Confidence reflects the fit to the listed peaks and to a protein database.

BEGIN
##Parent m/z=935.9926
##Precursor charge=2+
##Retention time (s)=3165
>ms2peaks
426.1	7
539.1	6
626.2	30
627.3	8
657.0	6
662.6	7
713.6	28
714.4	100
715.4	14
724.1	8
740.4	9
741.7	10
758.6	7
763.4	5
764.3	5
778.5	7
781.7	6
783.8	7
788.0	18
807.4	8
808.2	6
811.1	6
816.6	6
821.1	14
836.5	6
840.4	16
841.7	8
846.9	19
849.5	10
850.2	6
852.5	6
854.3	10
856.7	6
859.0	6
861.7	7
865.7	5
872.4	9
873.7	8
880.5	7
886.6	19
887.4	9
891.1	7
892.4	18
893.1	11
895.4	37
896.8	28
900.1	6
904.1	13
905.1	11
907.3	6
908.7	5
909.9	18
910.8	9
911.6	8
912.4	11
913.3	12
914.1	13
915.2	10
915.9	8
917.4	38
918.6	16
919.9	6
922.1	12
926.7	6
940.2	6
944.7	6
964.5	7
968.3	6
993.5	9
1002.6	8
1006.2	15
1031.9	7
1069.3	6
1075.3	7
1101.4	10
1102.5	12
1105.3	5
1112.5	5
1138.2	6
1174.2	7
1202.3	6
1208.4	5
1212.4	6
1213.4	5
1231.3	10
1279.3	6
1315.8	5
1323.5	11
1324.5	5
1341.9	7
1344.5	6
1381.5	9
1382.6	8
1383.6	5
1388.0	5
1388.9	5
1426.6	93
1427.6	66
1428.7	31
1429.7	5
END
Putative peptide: VASSVPVEN[+0.9840]FTIHGGLSR, probability 0.60 / VASSVPVENFTIHGGLSR selected as M+1, probability 0.15
Observed mass: 1869.971 Da
Peak labels under the best match: 426.1 is b5-H2O, 626.2 is y6, 627.3 is y6 13C, 714.4 is y13++, 840.4 is y8, 886.6 is y17++, 1102.5 is y10

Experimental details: Digested with trypsin. How were the ions fragmented? By CID. Low-resolution MS/MS; allow 0.5 m/z on fragment masses.